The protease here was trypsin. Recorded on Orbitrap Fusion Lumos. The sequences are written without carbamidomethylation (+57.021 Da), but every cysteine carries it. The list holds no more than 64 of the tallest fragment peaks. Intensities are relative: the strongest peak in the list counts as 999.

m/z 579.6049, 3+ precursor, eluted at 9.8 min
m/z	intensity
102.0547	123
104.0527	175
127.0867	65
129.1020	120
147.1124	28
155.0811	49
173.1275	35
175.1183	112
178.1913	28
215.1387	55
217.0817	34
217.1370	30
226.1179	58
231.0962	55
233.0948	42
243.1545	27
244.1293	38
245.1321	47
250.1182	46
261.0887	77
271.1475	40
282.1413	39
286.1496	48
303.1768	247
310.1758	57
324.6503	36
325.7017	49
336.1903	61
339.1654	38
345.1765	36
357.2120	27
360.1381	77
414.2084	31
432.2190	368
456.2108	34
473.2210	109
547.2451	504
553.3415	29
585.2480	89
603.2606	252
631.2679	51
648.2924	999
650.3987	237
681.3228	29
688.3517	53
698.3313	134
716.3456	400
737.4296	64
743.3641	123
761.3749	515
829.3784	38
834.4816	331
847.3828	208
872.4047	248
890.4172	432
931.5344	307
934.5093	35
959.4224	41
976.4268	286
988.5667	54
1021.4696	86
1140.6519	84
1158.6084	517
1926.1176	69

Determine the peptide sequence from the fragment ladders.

For precursor m/z 579.6049 and charge 3+: neutral mass 1735.793 Da.

y ions, from the C-terminus, starting at water plus a proton (19.018):
y1 175.1183: +156.1005 = R
y2 303.1768: +128.0585 = Q
y3 432.2190: +129.0422 = E
y4 547.2451: +115.0261 = D
y5 648.2924: +101.0473 = T
y6 761.3749: +113.0825 = L/I
y7 890.4172: +129.0423 = E
From the last y ion to the whole peptide (MH+): 846.38 = a gap, not read here

b series | from N-terminus | start H+ (1.007):
b2 244.1293: +243.1220 = a gap consistent with D + K, or R + S
b3 345.1765: +101.0472 = T
b5 603.2606: +258.0841 = tentatively E + E
b6 716.3456: +113.0850 = L/I
b7 847.3828: +131.0372 = M
b8 976.4268: +129.0440 = E

From these steps alone: [243.1220 Da]T[258.0841 Da]LMELTDEQR. I and L are not distinguished.

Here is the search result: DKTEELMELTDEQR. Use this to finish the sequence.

243.1220: DK, 243.122 by calculation
258.0841: EE, 258.085 by calculation
Peptide mass: 1735.793 Da (calculated).

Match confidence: 0.98
Assigned peaks: 102.0547 -> imm(E) | 104.0527 -> imm(M) | 175.1183 -> y1 | 215.1387 -> LT internal | 217.0817 -> TD internal | 217.1370 -> LM-CO internal | 226.1179 -> b2-H2O | 231.0962 -> TE internal | 233.0948 -> ME-CO internal | 244.1293 -> b2 | 245.1321 -> LM internal | 261.0887 -> ME internal | 286.1496 -> y2-NH3 | 303.1768 -> y2 | 324.6503 -> y5^2 | 345.1765 -> b3 | 360.1381 -> TEE internal | 414.2084 -> y3-H2O | 432.2190 -> y3 | 456.2108 -> b4-H2O | 473.2210 -> TEEL internal | 547.2451 -> y4 | 585.2480 -> b5-H2O | 603.2606 -> b5 | 631.2679 -> y5-NH3 | 648.2924 -> y5 | 688.3517 -> a6 | 698.3313 -> b6-H2O | 716.3456 -> b6 | 743.3641 -> y6-H2O | 761.3749 -> y6 | 829.3784 -> b7-H2O | 847.3828 -> b7 | 872.4047 -> y7-H2O | 890.4172 -> y7 | 976.4268 -> b8